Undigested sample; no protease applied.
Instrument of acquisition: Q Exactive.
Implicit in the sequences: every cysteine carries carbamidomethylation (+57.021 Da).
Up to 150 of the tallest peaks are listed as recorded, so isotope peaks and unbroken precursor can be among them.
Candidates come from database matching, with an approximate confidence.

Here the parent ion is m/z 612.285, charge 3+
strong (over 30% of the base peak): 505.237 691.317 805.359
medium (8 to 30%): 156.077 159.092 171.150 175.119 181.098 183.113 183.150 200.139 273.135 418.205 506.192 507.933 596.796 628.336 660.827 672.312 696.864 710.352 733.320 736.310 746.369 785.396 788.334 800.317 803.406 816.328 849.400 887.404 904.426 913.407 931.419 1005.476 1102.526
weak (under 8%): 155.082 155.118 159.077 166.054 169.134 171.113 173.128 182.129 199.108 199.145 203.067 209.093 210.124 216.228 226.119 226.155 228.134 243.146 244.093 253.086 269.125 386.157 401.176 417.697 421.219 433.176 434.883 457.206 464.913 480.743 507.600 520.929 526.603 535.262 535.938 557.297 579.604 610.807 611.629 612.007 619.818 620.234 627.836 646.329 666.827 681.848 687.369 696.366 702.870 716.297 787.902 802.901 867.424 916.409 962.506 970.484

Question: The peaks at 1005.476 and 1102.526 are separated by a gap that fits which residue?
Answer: For a gap of 97.050, the match is proline (P), with residue mass 97.053.

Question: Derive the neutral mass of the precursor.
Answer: A neutral mass of 1833.833 Da follows from (m/z − 1.00728) × 3.

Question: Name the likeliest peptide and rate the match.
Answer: INKM[Oxidation]DDPTVNWSNER [0.99]

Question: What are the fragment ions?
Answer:
175.119 → y1
418.205 → y3
505.237 → y4
691.317 → y5
805.359 → y6
904.426 → y7
1005.476 → y8
1102.526 → y9
228.134 → b2
733.320 → b6
931.419 → b8
401.176 → y3-NH3
788.334 → y6-NH3
887.404 → y7-NH3
210.124 → b2-H2O
716.297 → b6-NH3
867.424 → b8-CH4SO
913.407 → b8-H2O
457.206 → b8-H2O 2+
200.139 → a2
171.113 → internal-PT-CO
181.098 → internal-PT-H2O
199.108 → internal-PT
243.146 → internal-NK
244.093 → internal-NE
506.192 → internal-KM[Oxidation]DD
159.092 → immonium W

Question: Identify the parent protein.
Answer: Eukaryotic peptide chain release factor GTP-binding subunit ERF3A (Gspt1, Q8R050, Mus musculus), residues 356 to 370.

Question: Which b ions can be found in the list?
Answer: b2, b6 and b8.

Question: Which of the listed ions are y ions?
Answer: y1, y3, y4, y5, y6, y7, y8 and y9.

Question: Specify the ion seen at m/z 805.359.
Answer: m/z 805.359 is due to y6, that is, the last 6 residues (NWSNER), charge 1+.